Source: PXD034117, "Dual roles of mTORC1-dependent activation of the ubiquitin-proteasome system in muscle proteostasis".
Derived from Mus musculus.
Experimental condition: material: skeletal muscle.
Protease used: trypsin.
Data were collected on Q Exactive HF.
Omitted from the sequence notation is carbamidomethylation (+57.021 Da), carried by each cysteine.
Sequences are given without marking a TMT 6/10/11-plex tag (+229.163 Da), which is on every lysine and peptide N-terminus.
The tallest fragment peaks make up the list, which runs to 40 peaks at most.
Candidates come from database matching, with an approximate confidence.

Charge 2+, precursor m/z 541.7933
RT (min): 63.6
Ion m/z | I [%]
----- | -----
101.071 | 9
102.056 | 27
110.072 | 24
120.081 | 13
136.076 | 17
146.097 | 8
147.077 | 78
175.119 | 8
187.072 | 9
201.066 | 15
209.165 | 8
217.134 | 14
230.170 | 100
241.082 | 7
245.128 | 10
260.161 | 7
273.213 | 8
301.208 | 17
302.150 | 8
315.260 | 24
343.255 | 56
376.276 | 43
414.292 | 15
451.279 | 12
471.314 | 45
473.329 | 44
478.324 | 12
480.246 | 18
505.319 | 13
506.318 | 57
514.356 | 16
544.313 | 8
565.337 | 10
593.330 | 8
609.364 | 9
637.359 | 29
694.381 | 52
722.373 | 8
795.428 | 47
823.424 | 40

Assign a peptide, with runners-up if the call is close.
1. LYMGEIQ: very strong, 98%

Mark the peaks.
cleaved tag 230.170, y1 147.077, b2 506.318, b1 343.255, b4 694.381, a5 795.428, b5 823.424, b3 637.359, imm. E 102.056, a1 315.260, imm. Y 136.076, a2 478.324, imm. Q 101.071, GE internal 187.072, a3 609.364, y2 260.161

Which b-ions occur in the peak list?
b1, b2, b3, b4 and b5.

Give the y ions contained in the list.
y1 and y2.

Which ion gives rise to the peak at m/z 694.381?
m/z: 694.381 | Ion: b4 | Description: the first 4 residues (LYMG), charge 1+

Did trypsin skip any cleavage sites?
No, none.